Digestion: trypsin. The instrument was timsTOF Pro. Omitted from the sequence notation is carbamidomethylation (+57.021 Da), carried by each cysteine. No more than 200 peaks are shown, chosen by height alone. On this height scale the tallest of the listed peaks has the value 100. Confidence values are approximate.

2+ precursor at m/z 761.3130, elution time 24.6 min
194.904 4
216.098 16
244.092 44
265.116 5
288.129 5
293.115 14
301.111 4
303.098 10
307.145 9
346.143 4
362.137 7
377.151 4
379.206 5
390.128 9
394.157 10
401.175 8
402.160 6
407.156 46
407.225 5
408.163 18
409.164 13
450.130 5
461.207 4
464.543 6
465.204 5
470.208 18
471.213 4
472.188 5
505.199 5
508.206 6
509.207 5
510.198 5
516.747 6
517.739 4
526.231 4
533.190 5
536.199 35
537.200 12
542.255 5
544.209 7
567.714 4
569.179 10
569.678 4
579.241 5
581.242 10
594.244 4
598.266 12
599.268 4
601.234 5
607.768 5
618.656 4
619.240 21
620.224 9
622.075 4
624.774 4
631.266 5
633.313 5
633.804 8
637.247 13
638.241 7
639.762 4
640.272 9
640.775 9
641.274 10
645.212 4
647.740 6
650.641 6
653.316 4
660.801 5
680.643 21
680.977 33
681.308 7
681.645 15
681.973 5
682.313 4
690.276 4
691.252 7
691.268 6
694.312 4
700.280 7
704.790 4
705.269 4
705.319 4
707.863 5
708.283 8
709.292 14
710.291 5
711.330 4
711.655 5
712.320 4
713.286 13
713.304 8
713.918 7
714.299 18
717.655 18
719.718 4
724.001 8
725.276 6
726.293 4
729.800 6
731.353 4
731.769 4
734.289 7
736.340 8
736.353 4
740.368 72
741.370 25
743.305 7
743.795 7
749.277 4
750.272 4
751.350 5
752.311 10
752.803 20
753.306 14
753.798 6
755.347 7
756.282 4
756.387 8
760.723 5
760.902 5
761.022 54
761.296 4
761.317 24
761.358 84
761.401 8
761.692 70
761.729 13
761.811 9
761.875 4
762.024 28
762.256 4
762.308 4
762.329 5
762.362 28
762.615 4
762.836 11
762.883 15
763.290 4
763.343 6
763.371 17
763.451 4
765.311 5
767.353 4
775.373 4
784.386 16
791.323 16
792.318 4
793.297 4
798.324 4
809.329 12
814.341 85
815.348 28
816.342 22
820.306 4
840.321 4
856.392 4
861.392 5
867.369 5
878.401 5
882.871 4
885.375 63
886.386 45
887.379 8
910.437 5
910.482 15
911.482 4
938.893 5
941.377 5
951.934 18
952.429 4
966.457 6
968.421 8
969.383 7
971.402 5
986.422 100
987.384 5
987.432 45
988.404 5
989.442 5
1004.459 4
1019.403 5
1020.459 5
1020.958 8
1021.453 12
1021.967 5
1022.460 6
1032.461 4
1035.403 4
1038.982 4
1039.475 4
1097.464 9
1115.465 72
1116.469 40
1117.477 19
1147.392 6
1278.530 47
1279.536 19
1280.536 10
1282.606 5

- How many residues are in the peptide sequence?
  12 amino acid residues.

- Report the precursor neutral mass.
  1520.611 Da, i.e. (m/z − 1.00728) × 2.

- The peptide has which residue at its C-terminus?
  The residue is lysine (K).

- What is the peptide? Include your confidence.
  NEYETATDQYCK, probability 99%

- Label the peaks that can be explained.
  y2 (307.145) | y3 (470.208) | y4 (598.266) | y5 (713.286) | y6 (814.341) | y7 (885.375) | y8 (986.422) | y9 (1115.465) | y10 (1278.530) | b2 (244.092) | b3 (407.156) | b4 (536.199) | b5 (637.247) | b6 (708.283) | b7 (809.329) | y4-NH3 (581.242) | y7-H2O (867.369) | y8-H2O (968.421) | y9-H2O (1097.464) | b3-NH3 (390.128) | b5-H2O (619.240) | b5-NH3 (620.224) | b6-H2O (690.276) | b6-NH3 (691.252) | b7-H2O (791.323) | a2 (216.098) | a4 (508.206) | parent-H2O++ (752.311) | parent-NH3++ (752.803) | parent++ (761.317) | EY-CO internal (265.116) | EY internal (293.115) | b3 13C (408.163) | y3 13C (471.213) | b4 13C (537.200) | y4 13C (599.268) | parent-NH3++ 13C (753.306) | y6 13C (815.348) | y7 13C (886.386) | y8 13C (987.432) | y9 13C (1116.469) | y9 13C2 (1117.477) | y10 13C (1279.536) | y10 13C2 (1280.536)

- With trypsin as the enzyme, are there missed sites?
  No, none.

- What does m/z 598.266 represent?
  The identity of the m/z 598.266 peak is y4: the last 4 residues (QYCK), charge 1+.